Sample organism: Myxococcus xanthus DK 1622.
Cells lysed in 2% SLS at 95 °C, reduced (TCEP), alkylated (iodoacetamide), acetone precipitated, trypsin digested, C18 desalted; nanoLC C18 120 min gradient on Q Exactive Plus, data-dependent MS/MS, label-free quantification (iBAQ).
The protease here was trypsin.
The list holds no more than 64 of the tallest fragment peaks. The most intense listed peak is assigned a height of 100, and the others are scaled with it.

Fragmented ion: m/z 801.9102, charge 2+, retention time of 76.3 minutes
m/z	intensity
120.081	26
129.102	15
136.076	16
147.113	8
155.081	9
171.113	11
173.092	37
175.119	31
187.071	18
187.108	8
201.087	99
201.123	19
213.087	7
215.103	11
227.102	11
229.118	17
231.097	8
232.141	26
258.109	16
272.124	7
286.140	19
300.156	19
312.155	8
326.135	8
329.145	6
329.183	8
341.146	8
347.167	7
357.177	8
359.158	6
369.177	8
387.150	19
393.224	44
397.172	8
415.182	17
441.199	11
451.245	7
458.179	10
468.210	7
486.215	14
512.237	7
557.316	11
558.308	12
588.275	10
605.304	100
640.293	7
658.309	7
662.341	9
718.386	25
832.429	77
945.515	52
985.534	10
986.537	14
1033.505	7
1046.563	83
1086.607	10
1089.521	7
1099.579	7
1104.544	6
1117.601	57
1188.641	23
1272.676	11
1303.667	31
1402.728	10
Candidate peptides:
- AEVDAATLNIPDAFR (confident)
Modifications: none; Chemical formula: C70H111N19O24; Calculated mass: 1601.8049 Da; Cleavages seen: 11 of 14; Taxon: Myxococcus xanthus; Residues the ladder does not order: A1-E2, P11-D12, A13-F14
Annotated peaks: 175.119 is y1, 393.224 is y3, 605.304 is y5, 718.386 is y6, 832.429 is y7, 945.515 is y8, 1046.563 is y9, 1117.601 is y10, 1188.641 is y11, 1303.667 is y12, 1402.728 is y13, 201.087 is b2, 300.156 is b3, 415.182 is b4, 486.215 is b5, 658.309 is b7, 588.275 is y5-NH3, 1099.579 is y10-H2O, 397.172 is b4-H2O, 468.210 is b5-H2O, 640.293 is b7-H2O, 173.092 is a2, 187.071 is int. DA, 187.108 is int. VD-CO, 201.123 is int. EV-CO, 213.087 is int. PD, 215.103 is int. VD, 229.118 is int. EV, 258.109 is int. DAA, 286.140 is int. VDA, 329.183 is int. TLN, 357.177 is int. VDAA, 359.158 is int. DAAT, 120.081 is immonium F